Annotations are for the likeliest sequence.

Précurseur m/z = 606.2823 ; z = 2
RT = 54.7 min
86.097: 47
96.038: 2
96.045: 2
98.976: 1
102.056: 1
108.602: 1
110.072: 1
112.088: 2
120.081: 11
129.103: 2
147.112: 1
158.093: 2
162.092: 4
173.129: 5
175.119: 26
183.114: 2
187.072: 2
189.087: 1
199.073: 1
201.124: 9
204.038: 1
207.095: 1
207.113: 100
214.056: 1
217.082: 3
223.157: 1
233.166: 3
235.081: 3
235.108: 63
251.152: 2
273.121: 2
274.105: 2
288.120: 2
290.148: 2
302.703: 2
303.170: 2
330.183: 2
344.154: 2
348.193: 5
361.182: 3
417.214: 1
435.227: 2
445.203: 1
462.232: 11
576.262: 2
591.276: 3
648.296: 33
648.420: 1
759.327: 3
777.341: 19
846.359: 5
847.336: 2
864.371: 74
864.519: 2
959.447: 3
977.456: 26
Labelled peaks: y1 +R (175.12) | y2 +D (290.15) | y3 +A (361.18) | y4 +T (462.23) | y5 +E (591.28) | y6 +G (648.30) | y7 +E (777.34) | y8 +S (864.37) | y9 +I (977.46) | b2 +SF (235.11) | b3 +I (348.19) | b4 +S (435.23) | y1-NH3 (158.09) | y2-NH3 (273.12) | y3-NH3 (344.15) | y4-NH3 (445.20) | y7-H2O (759.33) | y8-H2O (846.36) | y8-NH3 (847.34) | y9-H2O (959.45) | b3-H2O (330.18) | b4-H2O (417.21) | a2 (207.11) | int IS-CO (173.13) | int IS-H2O (183.11) | int EG (187.07) | int SE-CO (189.09) | int SE-H2O (199.07) | int IS (201.12) | int SE (217.08) | int SEG (274.11) | int GET (288.12) | imm(L/I) (86.10) | imm(E) (102.06) | imm(R-NH3) (112.09) | imm(F) (120.08)
Assignment: SFISEGETADR
P(correct): 0.99
Theoretical neutral mass: 1210.5466 Da; Error: +2.8 ppm; Matched intensity: 93%; Bond coverage: 9 of 10; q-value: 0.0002; Protein: Transthyretin-like family protein (ttr-18, Q17473); Species: Caenorhabditis elegans; Neutral mass: 1210.550 Da

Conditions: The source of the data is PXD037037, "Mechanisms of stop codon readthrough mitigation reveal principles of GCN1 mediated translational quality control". The study covers Caenorhabditis elegans and Homo sapiens. Digestion was done with trypsin. Tandem mass spectra were obtained on Q Exactive HF by means of HCD fragmentation.